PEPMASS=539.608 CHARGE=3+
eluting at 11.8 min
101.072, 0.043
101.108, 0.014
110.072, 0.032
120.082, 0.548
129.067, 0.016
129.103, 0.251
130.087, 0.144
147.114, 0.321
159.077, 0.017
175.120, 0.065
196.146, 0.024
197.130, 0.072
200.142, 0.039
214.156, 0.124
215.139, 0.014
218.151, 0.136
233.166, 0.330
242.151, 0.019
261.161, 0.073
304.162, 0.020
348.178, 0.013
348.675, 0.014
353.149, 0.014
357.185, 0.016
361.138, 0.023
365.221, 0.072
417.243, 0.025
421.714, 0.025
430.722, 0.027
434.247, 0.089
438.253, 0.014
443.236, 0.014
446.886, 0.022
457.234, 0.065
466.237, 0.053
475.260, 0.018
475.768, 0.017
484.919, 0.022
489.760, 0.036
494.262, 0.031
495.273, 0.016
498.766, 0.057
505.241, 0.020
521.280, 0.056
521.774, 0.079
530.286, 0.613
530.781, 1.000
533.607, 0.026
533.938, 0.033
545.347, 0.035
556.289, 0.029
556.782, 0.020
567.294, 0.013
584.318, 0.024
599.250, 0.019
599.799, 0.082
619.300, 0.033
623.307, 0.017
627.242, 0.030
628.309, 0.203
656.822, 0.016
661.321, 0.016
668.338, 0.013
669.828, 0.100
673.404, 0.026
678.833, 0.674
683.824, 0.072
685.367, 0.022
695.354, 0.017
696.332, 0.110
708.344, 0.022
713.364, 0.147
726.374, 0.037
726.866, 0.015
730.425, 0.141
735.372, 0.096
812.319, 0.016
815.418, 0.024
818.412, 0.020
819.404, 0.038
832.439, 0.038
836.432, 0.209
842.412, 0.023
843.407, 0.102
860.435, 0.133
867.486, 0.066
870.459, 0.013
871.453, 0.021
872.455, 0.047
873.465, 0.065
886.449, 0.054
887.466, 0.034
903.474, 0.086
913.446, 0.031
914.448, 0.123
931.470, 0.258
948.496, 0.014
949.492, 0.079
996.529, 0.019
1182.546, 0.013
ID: FLTGSDEHGQKIER
Estimated confidence: secure, 99%
Formula: C69H109N21O24
What each peak is: {"y(12)^2": 678.833, "imm(F)": 120.082, "a(2)": 233.166, "y(11)^2": 628.309, "y(6)": 730.425, "y(12)-18^2": 669.828, "y(13)^2": 735.372, "y(7)^2": 434.247, "y(10)^2": 599.799, "b(2)": 261.161, "y(7)": 867.486, "y(1)": 175.120, "y(8)^2": 498.766, "imm(Q)": 101.072, "y(13)-18^2": 726.374, "y(8)-18^2": 489.760, "y(4)": 545.347, "y(11)-18^2": 619.300, "parent-17^3": 533.938, "imm(H)": 110.072, "y(5)": 673.404, "parent-18^3": 533.607, "y(3)": 417.243, "internal-TGSD": 361.138, "y(2)": 304.162, "y(8)": 996.529, "y(13)-17^2": 726.866, "imm(K)": 101.108}

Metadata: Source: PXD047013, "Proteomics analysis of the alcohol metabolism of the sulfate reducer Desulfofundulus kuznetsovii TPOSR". This sample is of Desulfofundulus sp. TPOSR origin. The sample: strain: TPOSR (DSM 110707); genome: GCF_011393055.1; material: cells; treatment: methanol (20 mM) as electron donor; time: mid-exponential phase. Enzymatic digestion was performed using trypsin. Acquired on Orbitrap Exploris 480 with HCD.